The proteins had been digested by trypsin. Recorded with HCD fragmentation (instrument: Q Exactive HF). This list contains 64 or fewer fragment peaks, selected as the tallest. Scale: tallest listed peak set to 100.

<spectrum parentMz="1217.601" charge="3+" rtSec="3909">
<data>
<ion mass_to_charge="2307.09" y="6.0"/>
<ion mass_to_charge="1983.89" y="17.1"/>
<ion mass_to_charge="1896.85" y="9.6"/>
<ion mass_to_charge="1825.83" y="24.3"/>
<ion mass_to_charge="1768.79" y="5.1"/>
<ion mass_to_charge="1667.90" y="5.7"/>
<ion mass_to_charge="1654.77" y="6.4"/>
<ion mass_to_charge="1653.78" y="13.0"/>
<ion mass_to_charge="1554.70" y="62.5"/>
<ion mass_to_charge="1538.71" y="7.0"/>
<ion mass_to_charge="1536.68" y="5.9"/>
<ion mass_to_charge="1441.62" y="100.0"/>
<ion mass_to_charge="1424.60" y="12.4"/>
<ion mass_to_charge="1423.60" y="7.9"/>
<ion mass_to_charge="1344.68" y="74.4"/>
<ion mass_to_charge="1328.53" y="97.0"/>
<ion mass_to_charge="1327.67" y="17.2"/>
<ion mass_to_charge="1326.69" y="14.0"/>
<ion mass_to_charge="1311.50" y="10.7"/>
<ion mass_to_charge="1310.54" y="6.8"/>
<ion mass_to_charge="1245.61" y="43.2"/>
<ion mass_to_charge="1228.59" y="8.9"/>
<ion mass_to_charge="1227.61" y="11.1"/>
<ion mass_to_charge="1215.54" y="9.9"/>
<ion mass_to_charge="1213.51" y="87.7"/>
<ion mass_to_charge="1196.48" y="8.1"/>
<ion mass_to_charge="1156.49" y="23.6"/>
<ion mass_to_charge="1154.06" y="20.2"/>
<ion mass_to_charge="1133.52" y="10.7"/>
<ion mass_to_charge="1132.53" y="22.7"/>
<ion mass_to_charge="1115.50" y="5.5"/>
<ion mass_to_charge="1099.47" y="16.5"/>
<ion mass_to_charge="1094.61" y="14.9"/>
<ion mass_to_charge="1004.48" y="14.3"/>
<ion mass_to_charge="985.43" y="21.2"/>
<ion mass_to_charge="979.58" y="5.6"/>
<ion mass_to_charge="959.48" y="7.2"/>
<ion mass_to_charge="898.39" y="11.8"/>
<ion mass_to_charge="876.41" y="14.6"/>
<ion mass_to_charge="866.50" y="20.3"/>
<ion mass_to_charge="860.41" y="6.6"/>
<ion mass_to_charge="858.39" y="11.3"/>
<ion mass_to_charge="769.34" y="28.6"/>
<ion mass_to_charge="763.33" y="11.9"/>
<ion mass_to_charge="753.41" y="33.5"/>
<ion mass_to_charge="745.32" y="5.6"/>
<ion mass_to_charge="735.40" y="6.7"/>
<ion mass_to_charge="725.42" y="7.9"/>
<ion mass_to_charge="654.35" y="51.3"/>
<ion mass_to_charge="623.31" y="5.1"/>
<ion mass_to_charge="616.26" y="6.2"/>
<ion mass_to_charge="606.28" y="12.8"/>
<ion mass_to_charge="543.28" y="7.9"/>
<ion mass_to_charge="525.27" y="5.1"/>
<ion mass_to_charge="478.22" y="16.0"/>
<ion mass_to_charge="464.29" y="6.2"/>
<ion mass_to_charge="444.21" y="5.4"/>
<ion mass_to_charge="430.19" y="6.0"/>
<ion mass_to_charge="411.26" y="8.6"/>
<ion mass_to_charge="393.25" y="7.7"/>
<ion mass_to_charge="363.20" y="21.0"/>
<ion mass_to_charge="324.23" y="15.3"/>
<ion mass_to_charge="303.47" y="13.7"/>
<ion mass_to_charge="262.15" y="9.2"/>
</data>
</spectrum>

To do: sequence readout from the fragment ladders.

The precursor has m/z 1217.601 and charge 3+, which gives a neutral mass of 3649.781 Da.

From the C-terminus, the y series, with water plus one proton (19.018) as its origin:
y2 262.15: +243.13 = maybe D + K, or R + S; order not shown
y3 363.20: +101.05 = T
y4 478.22: +115.02 = D
y5 606.28: +128.06 = Q
y6 769.34: +163.06 = Y
y7 898.39: +129.05 = E
y8 985.43: +87.04 = S
y9 1099.47: +114.04 = N
y10 1156.49: +57.02 = G
y11 1213.51: +57.02 = G
y12 1328.53: +115.02 = D
y13 1441.62: +113.09 = L/I
y14 1554.70: +113.08 = L/I
y15 1653.78: +99.08 = V
y16 1768.79: +115.01 = D
y17 1825.83: +57.04 = G
y18 1896.85: +71.02 = A
y19 1983.89: +87.04 = S
Subtract the last y ion from the whole peptide (MH+): 1666.90 = an open gap

b ions, from the N-terminus, starting at a proton (1.007):
b ion 616.26: +615.25 = an open gap
b ion 763.33: +147.07 = F
b ion 876.41: +113.08 = L/I
b ion 1004.48: +128.07 = Q
b ion 1132.53: +128.05 = Q
b ion 1245.61: +113.08 = L/I
b ion 1344.68: +99.07 = V
b ion 1667.90: +323.22 = an open gap

So far the sequence reads <615.25>FLQQLV<323.22>SAGDVLLDGGNSEYQDT<243.13>, with masses in place of the unread parts. L stands for leucine or isoleucine, which have the same mass.

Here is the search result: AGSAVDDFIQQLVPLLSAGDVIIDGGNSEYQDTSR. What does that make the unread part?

615.25: AGSAVDD, 615.250 by calculation
323.22: PLL, 323.221 by calculation
243.13: SR, 243.133 by calculation
Whole peptide: calculated 3649.775 Da, measured 3649.781.

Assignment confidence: 99%
Peak identities: y2+ 262.15, PLL internal 324.23, y3+ 363.20, PLLS internal 411.26, y4+ 478.22, y5+ 606.28, b7+ 616.26, b8-H2O+ 745.32, b8+ 763.33, y6+ 769.34, b9-H2O+ 858.39, b9+ 876.41, y7+ 898.39, y8+ 985.43, b10+ 1004.48, y9+ 1099.47, b11-NH3+ 1115.50, b11+ 1132.53, y22++ 1154.06, y10+ 1156.49, y11-NH3+ 1196.48, y11+ 1213.51, b12-H2O+ 1227.61, b12-NH3+ 1228.59, b12+ 1245.61, y12-H2O+ 1310.54, y12-NH3+ 1311.50, b13-H2O+ 1326.69, b13-NH3+ 1327.67, y12+ 1328.53, b13+ 1344.68, y13-H2O+ 1423.60, y13-NH3+ 1424.60, y13+ 1441.62, y14-H2O+ 1536.68, y14+ 1554.70, y15+ 1653.78, b16+ 1667.90, y16+ 1768.79, y17+ 1825.83, y18+ 1896.85, y19+ 1983.89, y22+ 2307.09